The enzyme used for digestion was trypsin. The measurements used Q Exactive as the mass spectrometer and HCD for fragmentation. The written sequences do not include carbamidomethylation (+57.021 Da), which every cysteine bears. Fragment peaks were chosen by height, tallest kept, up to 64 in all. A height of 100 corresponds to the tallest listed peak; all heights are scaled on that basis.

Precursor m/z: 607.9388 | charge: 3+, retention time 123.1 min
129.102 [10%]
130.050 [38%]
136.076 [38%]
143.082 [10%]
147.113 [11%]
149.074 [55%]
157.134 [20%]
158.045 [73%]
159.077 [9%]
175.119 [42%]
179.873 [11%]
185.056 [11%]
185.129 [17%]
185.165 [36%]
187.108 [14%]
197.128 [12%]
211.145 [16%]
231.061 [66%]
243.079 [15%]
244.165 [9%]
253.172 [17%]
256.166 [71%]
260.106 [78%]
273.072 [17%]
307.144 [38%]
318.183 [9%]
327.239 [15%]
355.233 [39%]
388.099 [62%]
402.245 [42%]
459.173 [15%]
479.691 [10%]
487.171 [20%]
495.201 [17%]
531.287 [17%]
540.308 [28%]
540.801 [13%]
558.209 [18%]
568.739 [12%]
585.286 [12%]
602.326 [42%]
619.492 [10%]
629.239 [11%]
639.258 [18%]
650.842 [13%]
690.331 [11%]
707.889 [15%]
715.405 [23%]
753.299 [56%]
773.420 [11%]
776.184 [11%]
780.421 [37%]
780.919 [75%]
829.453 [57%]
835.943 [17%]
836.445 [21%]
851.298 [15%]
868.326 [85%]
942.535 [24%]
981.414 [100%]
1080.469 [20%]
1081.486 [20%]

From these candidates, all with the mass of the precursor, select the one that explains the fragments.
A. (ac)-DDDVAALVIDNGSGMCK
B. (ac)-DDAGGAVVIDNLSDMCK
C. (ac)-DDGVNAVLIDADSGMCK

(ac)-DDDVAALVIDNGSGMCK, candidate A.

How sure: very strong, 99%
Fragment ions:
* 147.113 = y(1)
* 307.144 = y(2)
* 495.201 = y(4)
* 639.258 = y(6)
* 753.299 = y(7)
* 868.326 = y(8)
* 981.414 = y(9)
* 1080.469 = y(10)
* 158.045 = b(1)
* 273.072 = b(2)
* 388.099 = b(3)
* 487.171 = b(4)
* 558.209 = b(5)
* 629.239 = b(6)
* 129.102 = y(1)-H2O
* 851.298 = y(8)-NH3
* 130.050 = a(1)
* 459.173 = a(4)
* 256.166 = int AAL
* 355.233 = int VAAL